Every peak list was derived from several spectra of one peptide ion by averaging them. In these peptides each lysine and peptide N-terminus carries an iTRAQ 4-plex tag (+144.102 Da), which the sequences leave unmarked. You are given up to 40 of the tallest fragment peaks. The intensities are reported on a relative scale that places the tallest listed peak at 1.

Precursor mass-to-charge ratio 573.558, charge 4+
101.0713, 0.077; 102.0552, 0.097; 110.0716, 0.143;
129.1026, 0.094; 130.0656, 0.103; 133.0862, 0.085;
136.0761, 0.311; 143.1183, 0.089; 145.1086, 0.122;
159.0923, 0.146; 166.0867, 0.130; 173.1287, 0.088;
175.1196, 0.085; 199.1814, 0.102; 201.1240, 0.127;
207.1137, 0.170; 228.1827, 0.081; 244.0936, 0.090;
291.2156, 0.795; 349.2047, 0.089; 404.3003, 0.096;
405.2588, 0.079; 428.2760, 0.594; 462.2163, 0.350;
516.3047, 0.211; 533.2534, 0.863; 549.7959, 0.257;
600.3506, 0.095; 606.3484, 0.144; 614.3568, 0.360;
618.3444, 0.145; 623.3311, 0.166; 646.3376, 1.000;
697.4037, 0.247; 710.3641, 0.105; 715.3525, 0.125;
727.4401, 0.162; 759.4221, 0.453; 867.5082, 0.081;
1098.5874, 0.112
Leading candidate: MADALLLSSFGGEQLWHK (firm)
Chemical formula: C99[13C]6H163N25[15N]2O28S
Share of listed intensity explained: 72%
Residues the ladder does not order: M1-D3, G11-Q14
Annotated peaks: {"101.0713": "Imm-Q", "102.0552": "Imm-E", "110.0716": "Imm-H", "145.1086": "tag ion", "159.0923": "Imm-W", "173.1287": "internal-LS-CO", "201.1240": "internal-LS", "244.0936": "internal-GGE", "291.2156": "y1", "428.2760": "y2", "462.2163": "b3", "533.2534": "b4", "549.7959": "y8²⁺", "614.3568": "y3", "618.3444": "a5", "623.3311": "y9²⁺", "646.3376": "b5", "710.3641": "y11²⁺", "727.4401": "y4", "759.4221": "b6", "1098.5874": "y8"}

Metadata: Sample from Plasmodium falciparum. Peptides were fragmented with HCD.